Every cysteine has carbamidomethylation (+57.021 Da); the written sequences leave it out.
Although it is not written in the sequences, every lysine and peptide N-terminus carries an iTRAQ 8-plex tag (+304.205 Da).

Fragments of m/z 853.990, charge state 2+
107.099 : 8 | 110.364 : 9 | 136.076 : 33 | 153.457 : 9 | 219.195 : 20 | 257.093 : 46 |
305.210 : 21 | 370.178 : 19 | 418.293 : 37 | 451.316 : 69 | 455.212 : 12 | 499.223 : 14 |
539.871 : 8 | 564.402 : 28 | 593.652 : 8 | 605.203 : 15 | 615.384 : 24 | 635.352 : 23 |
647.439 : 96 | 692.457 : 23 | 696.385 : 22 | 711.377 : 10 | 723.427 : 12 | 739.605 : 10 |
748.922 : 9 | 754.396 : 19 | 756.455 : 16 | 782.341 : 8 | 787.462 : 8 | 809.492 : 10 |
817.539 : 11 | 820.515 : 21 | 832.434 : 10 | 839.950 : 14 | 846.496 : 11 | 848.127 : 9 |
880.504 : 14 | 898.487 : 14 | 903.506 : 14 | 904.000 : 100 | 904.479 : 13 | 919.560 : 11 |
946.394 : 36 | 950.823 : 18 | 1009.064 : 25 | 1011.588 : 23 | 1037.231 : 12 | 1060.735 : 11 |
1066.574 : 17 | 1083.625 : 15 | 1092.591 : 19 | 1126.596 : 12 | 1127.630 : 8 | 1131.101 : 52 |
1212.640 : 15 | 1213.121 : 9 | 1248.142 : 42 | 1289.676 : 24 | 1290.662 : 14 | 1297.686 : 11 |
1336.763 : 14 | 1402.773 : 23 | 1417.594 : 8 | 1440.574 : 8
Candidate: LYDIAPDLVVER
Confidence: 0.99
Not ruled out: none
PTMs: only the fixed ones; Chemical formula: C71[13C]7H127N18[15N]O23; Theoretical neutral mass: 1705.9557 Da; Explained intensity: 19%; Bonds covered: 6 of 11; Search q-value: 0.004; Protein's organism: Phaeodactylum tricornutum; Neutral mass: 1705.965 Da
Peak assignments:
* 418.293 = b1
* 136.076 = Imm-Y
* 615.384 = y5
* 1289.676 = y11
* 1011.588 = y9
* 696.385 = b3
* 305.210 = cleaved tag
* 1092.591 = b7
* 898.487 = y8
* 880.504 = b5
* 1126.596 = y10

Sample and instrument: The sample was sourced from Phaeodactylum tricornutum. Trypsin digestion, iTRAQ 8-plex labelling, fractionation, IMAC phosphopeptide enrichment for phospho runs, LC-MS/MS on LTQ Orbitrap Velos or Velos Pro. Recorded for this sample: material: cells. Proteins were cut into peptides with trypsin. MS instrument: LTQ Orbitrap Velos.